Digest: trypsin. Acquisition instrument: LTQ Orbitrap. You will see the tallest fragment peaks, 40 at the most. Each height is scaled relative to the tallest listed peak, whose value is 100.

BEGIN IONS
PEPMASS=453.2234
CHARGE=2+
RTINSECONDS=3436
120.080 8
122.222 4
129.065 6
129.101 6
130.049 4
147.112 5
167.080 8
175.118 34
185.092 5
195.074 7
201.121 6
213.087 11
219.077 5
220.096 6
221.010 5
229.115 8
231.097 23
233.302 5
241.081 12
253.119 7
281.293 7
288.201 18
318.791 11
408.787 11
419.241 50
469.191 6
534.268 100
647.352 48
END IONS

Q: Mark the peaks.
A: 175.118 is y1 +R; 288.201 is y2 +L; 419.241 is y3 +M; 534.268 is y4 +D; 647.352 is y5 +I; 241.081 is b2-H2O; 469.191 is b4-H2O; 231.097 is a2; 201.121 is int(ID-CO); 229.115 is int(ID)

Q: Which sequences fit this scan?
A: EEIDMLR
Estimated confidence: 0.99